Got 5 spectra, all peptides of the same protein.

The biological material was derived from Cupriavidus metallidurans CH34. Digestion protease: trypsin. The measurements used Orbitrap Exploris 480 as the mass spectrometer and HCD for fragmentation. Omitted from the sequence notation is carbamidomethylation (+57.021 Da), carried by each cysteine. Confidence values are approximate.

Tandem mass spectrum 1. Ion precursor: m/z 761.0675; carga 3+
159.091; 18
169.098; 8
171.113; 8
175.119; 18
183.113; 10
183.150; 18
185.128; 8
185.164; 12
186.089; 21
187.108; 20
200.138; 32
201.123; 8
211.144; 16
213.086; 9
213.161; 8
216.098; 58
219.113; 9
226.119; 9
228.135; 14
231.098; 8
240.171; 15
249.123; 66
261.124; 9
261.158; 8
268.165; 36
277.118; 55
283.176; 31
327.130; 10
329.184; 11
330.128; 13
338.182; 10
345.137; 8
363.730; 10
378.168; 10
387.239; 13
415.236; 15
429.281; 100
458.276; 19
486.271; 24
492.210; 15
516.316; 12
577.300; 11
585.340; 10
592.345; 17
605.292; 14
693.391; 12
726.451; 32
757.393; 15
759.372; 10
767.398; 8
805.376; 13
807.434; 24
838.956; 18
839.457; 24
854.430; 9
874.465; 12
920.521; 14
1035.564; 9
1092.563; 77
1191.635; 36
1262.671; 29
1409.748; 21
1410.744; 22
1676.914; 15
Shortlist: {"FETNIPGIFAVGDINTYPGKK": 0.99}
Peaks accounted for: 171.113 -> GI internal | 183.150 -> IP-CO internal | 200.138 -> NI-CO internal | 211.144 -> IP internal | 213.086 -> ET-H2O internal | 216.098 -> TN internal | 219.113 -> FA internal | 228.135 -> NI internal | 231.098 -> ET internal | 249.123 -> a2 | 261.124 -> YP internal | 261.158 -> IF internal | 268.165 -> IPG internal | 277.118 -> b2 | 283.176 -> PGK internal | 327.130 -> ETN-H2O internal | 329.184 -> TNI internal | 345.137 -> ETN internal | 378.168 -> b3 | 415.236 -> PGIF internal | 429.281 -> y4 | 486.271 -> PGIFA internal | 492.210 -> b4 | 577.300 -> a5 | 585.340 -> PGIFAV internal | 592.345 -> y5 | 605.292 -> b5 | 693.391 -> y6 | 759.372 -> b7 | 807.434 -> y7 | 838.956 -> y16^2 | 839.457 -> y16^2+i | 854.430 -> b8-H2O | 920.521 -> y8 | 1092.563 -> y10 | 1191.635 -> y11 | 1262.671 -> y12 | 1409.748 -> y13 | 1410.744 -> y13+i | 1676.914 -> y16

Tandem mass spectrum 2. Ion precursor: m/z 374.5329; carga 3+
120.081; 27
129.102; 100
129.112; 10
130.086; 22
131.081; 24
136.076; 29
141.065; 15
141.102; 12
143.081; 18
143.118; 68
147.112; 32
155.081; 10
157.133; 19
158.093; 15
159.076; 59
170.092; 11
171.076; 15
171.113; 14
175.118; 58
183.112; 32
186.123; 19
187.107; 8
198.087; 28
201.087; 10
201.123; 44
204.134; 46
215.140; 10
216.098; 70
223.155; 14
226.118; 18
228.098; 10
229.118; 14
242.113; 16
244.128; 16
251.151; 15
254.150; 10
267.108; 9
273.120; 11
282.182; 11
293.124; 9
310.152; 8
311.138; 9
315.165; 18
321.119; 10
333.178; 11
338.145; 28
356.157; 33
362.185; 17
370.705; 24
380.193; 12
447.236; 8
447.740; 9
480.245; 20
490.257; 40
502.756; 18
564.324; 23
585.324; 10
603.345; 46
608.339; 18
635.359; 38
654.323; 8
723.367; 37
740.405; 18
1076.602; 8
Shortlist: {"VEGIDKFEGK": 0.99}
Peaks accounted for: 120.081 -> imm. F | 129.102 -> y1-H2O | 130.086 -> y1-NH3 | 147.112 -> y1 | 186.123 -> y2-H2O | 187.107 -> y2-NH3 | 201.123 -> a2 | 204.134 -> y2 | 229.118 -> b2 | 315.165 -> y3-H2O | 333.178 -> y3 | 362.185 -> y6^2 | 447.236 -> y8^2 | 447.740 -> y8^2+i | 480.245 -> y4 | 502.756 -> y9-H2O^2 | 608.339 -> y5 | 723.367 -> y6

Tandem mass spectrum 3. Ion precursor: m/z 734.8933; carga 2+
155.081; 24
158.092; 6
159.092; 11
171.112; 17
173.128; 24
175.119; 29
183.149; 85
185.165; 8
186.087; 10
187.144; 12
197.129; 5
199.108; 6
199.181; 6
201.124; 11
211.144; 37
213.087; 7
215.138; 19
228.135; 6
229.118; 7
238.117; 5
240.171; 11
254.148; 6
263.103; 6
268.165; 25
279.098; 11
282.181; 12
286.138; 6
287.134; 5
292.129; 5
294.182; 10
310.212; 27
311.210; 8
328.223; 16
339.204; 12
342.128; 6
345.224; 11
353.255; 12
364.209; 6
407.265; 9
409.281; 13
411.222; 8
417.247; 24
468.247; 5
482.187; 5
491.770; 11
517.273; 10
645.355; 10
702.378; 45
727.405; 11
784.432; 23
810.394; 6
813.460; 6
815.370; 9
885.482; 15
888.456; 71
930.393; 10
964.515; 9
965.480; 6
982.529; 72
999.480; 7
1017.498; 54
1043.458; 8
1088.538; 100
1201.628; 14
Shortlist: {"LGPIAEWGLDLER": 0.99}
Peaks accounted for: 158.092 -> y1-NH3 | 159.092 -> imm. W | 171.112 -> b2 | 175.119 -> y1 | 240.171 -> a3 | 268.165 -> b3 | 282.181 -> PIA internal | 286.138 -> GLD internal | 287.134 -> y2-NH3 | 339.204 -> GPIA internal | 411.222 -> PIAE internal | 417.247 -> y3 | 645.355 -> y5 | 702.378 -> y6 | 888.456 -> y7 | 999.480 -> y8-H2O | 1017.498 -> y8 | 1088.538 -> y9 | 1201.628 -> y10
Probable second peptide in the scan: TVPLVVPDEASIPTGPIGDAVR, charge 3, m/z 735.07; its peaks: 201.124 -> b2 | 345.224 -> y3 | 517.273 -> y5 | 727.405 -> y7 | 784.432 -> y8 | 885.482 -> y9 | 982.529 -> y10

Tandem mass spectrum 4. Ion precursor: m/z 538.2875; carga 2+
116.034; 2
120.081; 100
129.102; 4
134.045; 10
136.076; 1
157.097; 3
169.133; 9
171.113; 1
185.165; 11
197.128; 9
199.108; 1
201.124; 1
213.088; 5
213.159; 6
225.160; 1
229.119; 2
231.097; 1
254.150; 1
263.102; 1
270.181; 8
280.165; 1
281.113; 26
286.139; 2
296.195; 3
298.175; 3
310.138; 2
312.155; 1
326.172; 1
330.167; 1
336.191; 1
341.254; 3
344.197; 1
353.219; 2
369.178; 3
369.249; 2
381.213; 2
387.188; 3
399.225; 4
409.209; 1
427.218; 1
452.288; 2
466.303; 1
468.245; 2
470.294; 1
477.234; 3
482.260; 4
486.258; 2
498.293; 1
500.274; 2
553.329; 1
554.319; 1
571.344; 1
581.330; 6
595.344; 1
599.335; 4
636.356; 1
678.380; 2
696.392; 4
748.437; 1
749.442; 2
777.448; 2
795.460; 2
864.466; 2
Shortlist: {"VLGVETPVFD": 0.99}
Peaks accounted for: 116.034 -> y1-H2O | 120.081 -> imm. F | 129.102 -> GV-CO internal | 134.045 -> y1 | 157.097 -> GV internal | 169.133 -> PV-CO internal | 171.113 -> LG internal | 185.165 -> a2 | 197.128 -> PV internal | 199.108 -> TP internal | 201.124 -> VE-CO internal | 213.088 -> ET-H2O internal | 213.159 -> b2 | 229.119 -> VE internal | 231.097 -> ET internal | 263.102 -> y2-H2O | 270.181 -> b3 | 280.165 -> TPV-H2O internal | 281.113 -> y2 | 286.139 -> GVE internal | 298.175 -> TPV internal | 312.155 -> VET-H2O internal | 330.167 -> VET internal | 341.254 -> a4 | 344.197 -> PVF internal | 369.249 -> b4 | 387.188 -> GVET internal | 399.225 -> LGVE internal | 427.218 -> VETP internal | 470.294 -> a5 | 477.234 -> y4 | 498.293 -> b5 | 571.344 -> a6 | 581.330 -> b6-H2O | 599.335 -> b6 | 678.380 -> b7-H2O | 696.392 -> b7 | 777.448 -> b8-H2O | 795.460 -> b8

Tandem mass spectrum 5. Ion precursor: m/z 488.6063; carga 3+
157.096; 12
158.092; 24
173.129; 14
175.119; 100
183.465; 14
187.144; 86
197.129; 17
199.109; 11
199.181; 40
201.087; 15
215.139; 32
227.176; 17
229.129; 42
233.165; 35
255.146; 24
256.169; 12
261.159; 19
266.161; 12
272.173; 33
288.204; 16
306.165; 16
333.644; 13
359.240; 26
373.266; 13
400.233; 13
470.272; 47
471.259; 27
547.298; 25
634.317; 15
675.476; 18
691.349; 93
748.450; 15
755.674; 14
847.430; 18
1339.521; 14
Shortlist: {"TIFIAAGVGSFQPR": 0.99}
Peaks accounted for: 157.096 -> GV internal | 158.092 -> y1-NH3 | 175.119 -> y1 | 187.144 -> a2 | 197.129 -> b2-H2O | 215.139 -> b2 | 233.165 -> IF-CO internal | 255.146 -> y2-NH3 | 261.159 -> IF internal | 272.173 -> y2 | 400.233 -> y3 | 547.298 -> y4 | 691.349 -> y6 | 847.430 -> y8

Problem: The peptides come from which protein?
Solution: Ferredoxin--NADP reductase 2 (Rmet_2452, Q1LKJ7).

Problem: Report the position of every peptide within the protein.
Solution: TIFIAAGVGSFQPR (134-147), VEGIDKFEGK (151-160), LGPIAEWGLDLER (275-287), FETNIPGIFAVGDINTYPGKK (297-317), VLGVETPVFD (358-367).

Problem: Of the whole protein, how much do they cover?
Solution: Coverage: 68 of 367 residues, 19%.